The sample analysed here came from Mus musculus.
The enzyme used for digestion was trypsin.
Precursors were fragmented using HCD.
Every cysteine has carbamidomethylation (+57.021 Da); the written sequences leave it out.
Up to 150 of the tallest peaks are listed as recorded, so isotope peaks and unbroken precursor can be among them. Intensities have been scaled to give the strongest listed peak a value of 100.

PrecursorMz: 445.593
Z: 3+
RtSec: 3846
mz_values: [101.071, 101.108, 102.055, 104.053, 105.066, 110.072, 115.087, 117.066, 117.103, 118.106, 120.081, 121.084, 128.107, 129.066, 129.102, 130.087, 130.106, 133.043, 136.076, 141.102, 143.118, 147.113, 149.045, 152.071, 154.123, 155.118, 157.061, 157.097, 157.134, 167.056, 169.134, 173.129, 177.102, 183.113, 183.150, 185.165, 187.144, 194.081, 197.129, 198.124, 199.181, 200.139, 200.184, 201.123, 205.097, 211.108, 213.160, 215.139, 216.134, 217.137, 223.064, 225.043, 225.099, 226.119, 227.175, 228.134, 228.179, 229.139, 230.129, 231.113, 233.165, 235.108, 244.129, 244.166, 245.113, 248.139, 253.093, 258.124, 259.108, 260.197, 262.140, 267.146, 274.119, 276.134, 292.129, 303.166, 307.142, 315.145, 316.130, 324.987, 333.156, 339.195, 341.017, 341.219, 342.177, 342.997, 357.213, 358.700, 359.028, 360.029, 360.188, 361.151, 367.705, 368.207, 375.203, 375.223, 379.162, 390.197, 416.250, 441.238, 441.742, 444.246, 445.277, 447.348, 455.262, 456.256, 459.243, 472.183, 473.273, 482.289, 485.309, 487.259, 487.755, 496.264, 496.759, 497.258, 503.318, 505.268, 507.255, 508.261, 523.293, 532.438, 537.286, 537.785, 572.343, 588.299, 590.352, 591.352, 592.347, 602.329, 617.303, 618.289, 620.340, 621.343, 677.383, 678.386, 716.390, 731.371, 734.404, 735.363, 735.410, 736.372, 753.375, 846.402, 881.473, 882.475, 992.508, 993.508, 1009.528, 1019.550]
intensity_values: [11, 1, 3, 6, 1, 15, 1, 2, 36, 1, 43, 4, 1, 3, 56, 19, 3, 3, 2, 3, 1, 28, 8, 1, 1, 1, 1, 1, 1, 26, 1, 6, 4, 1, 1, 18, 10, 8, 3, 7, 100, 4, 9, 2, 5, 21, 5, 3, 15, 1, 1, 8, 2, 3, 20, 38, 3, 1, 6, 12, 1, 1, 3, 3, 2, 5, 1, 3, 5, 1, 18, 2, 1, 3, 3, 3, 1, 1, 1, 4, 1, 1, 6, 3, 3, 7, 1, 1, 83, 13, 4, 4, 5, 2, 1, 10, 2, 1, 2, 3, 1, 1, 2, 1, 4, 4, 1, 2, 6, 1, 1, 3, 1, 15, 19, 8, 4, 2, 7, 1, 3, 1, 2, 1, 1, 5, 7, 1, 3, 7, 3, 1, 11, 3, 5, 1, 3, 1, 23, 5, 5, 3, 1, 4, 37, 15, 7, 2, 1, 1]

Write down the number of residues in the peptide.
Its length is 12 residues.

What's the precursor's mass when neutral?
Using (m/z − 1.00728) × 3, the mass is 1333.757 Da.

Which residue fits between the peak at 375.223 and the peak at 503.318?
Spacing 128.095 -> lysine (K), residue mass 128.095.

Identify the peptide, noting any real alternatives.
1. LIVQFGSSKIDK (99%)

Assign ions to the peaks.
101.071 [Q immonium], 101.108 [K immonium], 120.081 [F immonium], 121.084 [F immonium M+1], 129.102 [y1-18], 130.087 [y1-17], 130.106 [y1-18 M+1], 147.113 [y1], 199.181 [a2], 200.184 [a2 M+1], 227.175 [b2], 228.179 [b2 M+1], 244.129 [y2-18], 245.113 [y2-17], 262.140 [y2], 274.119 [internal FGS-18], 292.129 [internal FGS], 303.166 [internal SSK], 333.156 [internal QFG], 339.195 [y6^2+], 341.219 [internal IVQ], 357.213 [y3-18], 358.700 [y7-18^2+], 360.188 [internal GSSK], 367.705 [y7^2+], 368.207 [y7^2+ M+1], 375.203 [internal VQF], 375.223 [y3], 379.162 [internal FGSS], 416.250 [internal SSKI], 441.238 [y8^2+], 441.742 [y8^2+ M+1], 444.246 [internal SKID], 485.309 [y4-18], 496.264 [y9-18^2+], 496.759 [y9-17^2+], 497.258 [y9-17^2+ M+1], 503.318 [y4], 505.268 [y9^2+], 572.343 [y5-18], 590.352 [y5], 591.352 [y5 M+1], 677.383 [y6], 678.386 [y6 M+1], 716.390 [y7-18], 734.404 [y7], 735.410 [y7 M+1], 881.473 [y8], 882.475 [y8 M+1], 992.508 [y9-17], 993.508 [y9-17 M+1], 1009.528 [y9]

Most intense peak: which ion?
Ion: a2. m/z: 199.181. Corresponds to the first 2 residues (LI), charge 1+, minus CO.